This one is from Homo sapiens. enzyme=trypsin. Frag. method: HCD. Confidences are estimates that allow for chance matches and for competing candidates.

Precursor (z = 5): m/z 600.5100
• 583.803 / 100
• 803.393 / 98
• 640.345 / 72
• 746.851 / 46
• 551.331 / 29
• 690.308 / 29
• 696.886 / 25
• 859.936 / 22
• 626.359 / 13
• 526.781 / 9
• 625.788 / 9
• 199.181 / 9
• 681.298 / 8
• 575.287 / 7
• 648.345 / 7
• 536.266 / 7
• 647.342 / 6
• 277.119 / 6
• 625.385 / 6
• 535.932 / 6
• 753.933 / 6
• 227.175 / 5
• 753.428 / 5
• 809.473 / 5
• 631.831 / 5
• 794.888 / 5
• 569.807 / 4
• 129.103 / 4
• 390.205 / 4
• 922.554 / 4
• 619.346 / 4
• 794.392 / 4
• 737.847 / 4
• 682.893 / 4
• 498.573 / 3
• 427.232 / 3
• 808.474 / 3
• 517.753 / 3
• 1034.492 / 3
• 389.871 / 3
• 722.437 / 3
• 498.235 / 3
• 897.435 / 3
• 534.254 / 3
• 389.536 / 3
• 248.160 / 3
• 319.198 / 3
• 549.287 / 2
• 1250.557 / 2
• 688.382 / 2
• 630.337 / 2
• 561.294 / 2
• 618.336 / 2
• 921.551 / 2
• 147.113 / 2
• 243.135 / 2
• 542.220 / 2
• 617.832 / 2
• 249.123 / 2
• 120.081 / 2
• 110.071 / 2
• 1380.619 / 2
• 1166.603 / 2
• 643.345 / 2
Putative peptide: KFVIHPESNNLIIIETDHNAYTEATK with an M+1 precursor [fairly high, 90%]
Calculated mass: 2996.5244 Da
Explained intensity: 84%
Cleavages seen: 15 of 25
Protein match: Splicing factor 3B subunit 3 (SF3B3, Q15393)
Location: 787-812
Taxon: Homo sapiens
Measured neutral mass: 2997.514 Da (M+1 peak)
Annotated peaks: H immonium at 110.07, F immonium at 120.08, y1-H2O at 129.10, y1 at 147.11, LI-CO internal at 199.18, LI internal at 227.18, IE internal at 243.14, y2 at 248.16, y3 at 319.20, b10³⁺ at 389.54, b10³⁺ iso1 at 389.87, b10³⁺ iso2 at 390.21, b11³⁺ at 427.23, y13³⁺ at 498.24, y13³⁺ iso1 at 498.57, y9²⁺ at 517.75, b9²⁺ at 526.78, y14³⁺ at 535.93, y14³⁺ iso1 at 536.27, PESNN internal at 542.22, y5 at 549.29, b10-NH3²⁺ at 575.29, b10²⁺ at 583.80, b5 at 625.39, y11²⁺ at 625.79, b11-NH3²⁺ at 631.83, b11²⁺ at 640.35, y12-H2O²⁺ at 681.30, y12²⁺ at 690.31, b12²⁺ at 696.89, b6 at 722.44, y13-H2O²⁺ at 737.85, y13²⁺ at 746.85, b13²⁺ at 753.43, b13²⁺ iso1 at 753.93, y14-H2O²⁺ at 794.39, y14-NH3²⁺ at 794.89, y14²⁺ at 803.39, y15²⁺ at 859.94, y8 at 897.44, y9 at 1034.49, b10 at 1166.60, y11 at 1250.56